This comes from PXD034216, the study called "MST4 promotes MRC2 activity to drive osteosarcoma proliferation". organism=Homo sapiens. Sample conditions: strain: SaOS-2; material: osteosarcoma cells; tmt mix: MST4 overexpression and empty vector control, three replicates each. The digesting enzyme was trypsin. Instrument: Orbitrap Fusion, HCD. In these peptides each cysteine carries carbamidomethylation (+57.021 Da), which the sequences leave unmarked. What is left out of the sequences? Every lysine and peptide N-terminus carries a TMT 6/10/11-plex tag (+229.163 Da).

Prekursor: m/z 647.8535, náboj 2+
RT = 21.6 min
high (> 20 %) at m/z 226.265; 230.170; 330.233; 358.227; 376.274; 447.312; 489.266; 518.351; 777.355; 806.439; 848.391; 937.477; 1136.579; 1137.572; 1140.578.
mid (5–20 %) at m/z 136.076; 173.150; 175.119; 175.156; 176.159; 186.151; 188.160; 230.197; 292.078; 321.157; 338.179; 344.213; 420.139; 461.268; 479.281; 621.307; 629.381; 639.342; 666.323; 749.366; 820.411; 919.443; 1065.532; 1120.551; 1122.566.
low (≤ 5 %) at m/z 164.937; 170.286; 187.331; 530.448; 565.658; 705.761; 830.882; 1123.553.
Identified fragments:
- y1, 376.274
- y2, 447.312
- y3, 518.351
- y5, 806.439
- y6, 937.477
- b1, 358.227
- b2, 489.266
- b4, 777.355
- b5, 848.391
- y4-NH3, 629.381
- a1, 330.233
- a2, 461.268
- a3, 621.307
- a4, 749.366
- p-NH3++, 639.342
- MC internal, 292.078
- MCQ internal, 420.139
- cleaved tag, 230.170
First choice: QMCQAAK
P(correct): 99%
Alternative assignments: none
Share of listed intensity explained: 56%; Taxon: Homo sapiens; Measured neutral mass: 1293.692 Da; Stretches of unproven order: C3-Q4